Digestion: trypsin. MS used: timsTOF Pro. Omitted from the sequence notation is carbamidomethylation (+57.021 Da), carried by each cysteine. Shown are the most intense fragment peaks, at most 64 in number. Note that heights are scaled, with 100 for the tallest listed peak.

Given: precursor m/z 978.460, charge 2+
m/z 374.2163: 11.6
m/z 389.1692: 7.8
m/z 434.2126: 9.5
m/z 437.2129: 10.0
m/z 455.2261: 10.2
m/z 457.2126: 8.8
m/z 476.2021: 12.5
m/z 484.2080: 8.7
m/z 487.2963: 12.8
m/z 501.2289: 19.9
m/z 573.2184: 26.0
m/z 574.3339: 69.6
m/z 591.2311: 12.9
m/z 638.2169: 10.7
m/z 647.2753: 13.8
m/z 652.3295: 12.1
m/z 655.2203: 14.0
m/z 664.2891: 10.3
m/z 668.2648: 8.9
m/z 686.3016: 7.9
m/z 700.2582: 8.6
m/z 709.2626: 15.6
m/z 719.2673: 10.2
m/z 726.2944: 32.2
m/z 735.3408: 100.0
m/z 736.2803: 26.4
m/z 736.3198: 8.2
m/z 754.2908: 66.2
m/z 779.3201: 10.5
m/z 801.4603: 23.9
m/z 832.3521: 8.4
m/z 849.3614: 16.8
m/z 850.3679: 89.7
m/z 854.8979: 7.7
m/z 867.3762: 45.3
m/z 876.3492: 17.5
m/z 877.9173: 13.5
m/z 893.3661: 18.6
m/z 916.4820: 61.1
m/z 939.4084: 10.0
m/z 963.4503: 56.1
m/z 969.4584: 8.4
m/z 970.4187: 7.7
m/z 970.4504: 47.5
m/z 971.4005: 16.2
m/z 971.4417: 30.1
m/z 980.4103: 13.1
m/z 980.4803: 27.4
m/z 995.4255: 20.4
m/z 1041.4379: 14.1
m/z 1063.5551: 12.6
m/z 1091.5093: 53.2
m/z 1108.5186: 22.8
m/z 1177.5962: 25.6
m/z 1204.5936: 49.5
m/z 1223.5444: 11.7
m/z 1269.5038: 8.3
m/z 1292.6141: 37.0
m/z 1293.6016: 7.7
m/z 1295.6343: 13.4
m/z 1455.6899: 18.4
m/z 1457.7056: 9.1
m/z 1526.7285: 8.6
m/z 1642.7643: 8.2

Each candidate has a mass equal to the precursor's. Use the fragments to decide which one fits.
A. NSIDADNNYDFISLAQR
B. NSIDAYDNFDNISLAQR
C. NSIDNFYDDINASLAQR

B, NSIDAYDNFDNISLAQR.

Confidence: 0.99
Fragment assignments: 374.22 [y3] | 487.30 [y4] | 574.33 [y5] | 801.46 [y7] | 916.48 [y8] | 1063.56 [y9] | 1177.60 [y10] | 1292.61 [y11] | 1455.69 [y12] | 1526.73 [y13] | 877.92 [y15++] | 501.23 [b5] | 664.29 [b6] | 779.32 [b7] | 893.37 [b8] | 1269.50 [b11] | 484.21 [b5-NH3] | 647.28 [b6-NH3] | 876.35 [b8-NH3] | 969.46 [precursor-H2O++]